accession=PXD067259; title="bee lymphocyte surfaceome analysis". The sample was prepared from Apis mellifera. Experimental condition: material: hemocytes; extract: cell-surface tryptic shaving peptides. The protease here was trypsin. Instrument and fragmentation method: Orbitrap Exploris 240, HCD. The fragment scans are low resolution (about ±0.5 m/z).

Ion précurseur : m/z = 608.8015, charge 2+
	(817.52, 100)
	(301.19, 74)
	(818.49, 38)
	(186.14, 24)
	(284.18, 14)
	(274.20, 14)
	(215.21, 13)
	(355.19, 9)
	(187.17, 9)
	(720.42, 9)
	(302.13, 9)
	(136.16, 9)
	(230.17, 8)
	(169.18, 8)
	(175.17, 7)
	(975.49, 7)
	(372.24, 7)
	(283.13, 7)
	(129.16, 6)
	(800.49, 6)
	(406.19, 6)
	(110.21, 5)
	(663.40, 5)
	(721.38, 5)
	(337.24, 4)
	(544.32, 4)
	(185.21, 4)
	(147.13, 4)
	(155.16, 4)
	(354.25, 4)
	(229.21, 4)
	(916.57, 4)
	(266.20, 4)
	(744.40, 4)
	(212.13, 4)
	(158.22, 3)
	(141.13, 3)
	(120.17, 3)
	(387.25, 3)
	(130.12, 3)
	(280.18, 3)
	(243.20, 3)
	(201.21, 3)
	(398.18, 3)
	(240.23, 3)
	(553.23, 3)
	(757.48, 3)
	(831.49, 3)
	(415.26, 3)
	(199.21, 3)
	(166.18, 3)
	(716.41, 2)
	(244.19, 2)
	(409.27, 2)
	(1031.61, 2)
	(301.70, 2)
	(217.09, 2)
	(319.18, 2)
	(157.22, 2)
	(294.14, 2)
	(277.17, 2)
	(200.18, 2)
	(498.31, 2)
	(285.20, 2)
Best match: ANDVPGPYEVR (0.99)
Theoretical neutral mass: 1215.5884 Da; Matched intensity: 65%; Backbone bonds with an ion: 7 of 10; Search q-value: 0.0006; From protein: Protein disulfide-isomerase (LOC409911, A0A7M7TFL1); Location: 423-433; Neutral mass: 1215.588 Da
Peaks accounted for: 175.17: y1, 274.20: y2, 663.40: y5, 720.42: y6, 817.52: y7, 409.27: y7++, 916.57: y8, 1031.61: y9, 186.14: b2, 301.19: b3, 157.22: y1-H2O, 800.49: y7-NH3, 169.18: b2-NH3, 283.13: b3-H2O, 284.18: b3-NH3, 372.24: a4, 136.16: imm(Y), 721.38: y6 isotope, 818.49: y7 isotope